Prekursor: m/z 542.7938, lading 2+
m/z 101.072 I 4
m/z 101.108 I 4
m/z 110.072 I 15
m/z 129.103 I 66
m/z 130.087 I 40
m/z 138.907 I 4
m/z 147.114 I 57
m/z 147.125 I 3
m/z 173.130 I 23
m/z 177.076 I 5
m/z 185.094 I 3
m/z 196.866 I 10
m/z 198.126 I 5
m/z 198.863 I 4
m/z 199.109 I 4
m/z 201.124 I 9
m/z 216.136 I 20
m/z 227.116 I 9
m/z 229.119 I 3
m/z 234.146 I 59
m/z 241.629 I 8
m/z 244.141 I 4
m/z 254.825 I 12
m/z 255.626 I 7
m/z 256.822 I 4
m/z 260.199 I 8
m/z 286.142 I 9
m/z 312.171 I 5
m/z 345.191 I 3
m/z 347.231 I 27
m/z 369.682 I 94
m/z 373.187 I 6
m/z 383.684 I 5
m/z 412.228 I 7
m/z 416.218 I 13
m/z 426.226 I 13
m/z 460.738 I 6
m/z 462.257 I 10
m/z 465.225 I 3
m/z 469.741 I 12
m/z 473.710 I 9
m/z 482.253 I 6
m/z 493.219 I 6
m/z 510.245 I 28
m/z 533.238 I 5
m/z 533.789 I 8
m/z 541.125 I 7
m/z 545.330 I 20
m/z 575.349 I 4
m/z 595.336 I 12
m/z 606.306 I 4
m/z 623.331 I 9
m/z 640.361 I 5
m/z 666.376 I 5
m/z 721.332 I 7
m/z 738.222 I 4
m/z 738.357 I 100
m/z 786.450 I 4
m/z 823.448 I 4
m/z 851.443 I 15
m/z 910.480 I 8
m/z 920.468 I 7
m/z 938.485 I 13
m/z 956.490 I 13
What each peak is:
* 147.11 = y1
* 234.15 = y2
* 347.23 = y3
* 462.26 = y4
* 575.35 = y5
* 244.14 = b2
* 373.19 = b3
* 510.25 = b4
* 255.63 = b4 2+
* 623.33 = b5
* 312.17 = b5 2+
* 738.36 = b6
* 369.68 = b6 2+
* 851.44 = b7
* 426.23 = b7 2+
* 469.74 = b8 2+
* 129.10 = y1-H2O
* 130.09 = y1-NH3
* 216.14 = y2-H2O
* 227.12 = b2-NH3
* 493.22 = b4-NH3
* 606.31 = b5-NH3
* 721.33 = b6-NH3
* 920.47 = b8-H2O
* 460.74 = b8-H2O 2+
* 345.19 = a3
* 482.25 = a4
* 595.34 = a5
* 823.45 = a7
* 533.79 = prec-H2O 2+
* 173.13 = internal LS-CO
* 201.12 = internal LS
* 229.12 = internal LD
* 101.11 = imm(K)
* 110.07 = imm(H)
Proposed peptides:
  SREHLDLSK	confident, 99%
Calculated mass: 1083.5673 Da
Matched intensity: 77%
Bond coverage: 7 of 8
Protein: Dihydrolipoamide dehydrogenase-binding protein of pyruvate dehydrogenase complex (PDX1, Q5AKV6)
Position in protein: 223-231
Organism: Candida albicans
Measured neutral mass: 1083.573 Da

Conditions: Taxonomy: Candida albicans. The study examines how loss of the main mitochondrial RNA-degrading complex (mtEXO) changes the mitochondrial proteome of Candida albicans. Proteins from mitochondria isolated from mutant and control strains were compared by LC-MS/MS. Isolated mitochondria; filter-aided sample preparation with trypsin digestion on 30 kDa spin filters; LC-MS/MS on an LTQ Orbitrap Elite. Recorded for this sample: material: isolated mitochondria; extract: FASP trypsin digest. Proteolysis was carried out with trypsin. Spectra were recorded on LTQ Orbitrap Elite using HCD fragmentation.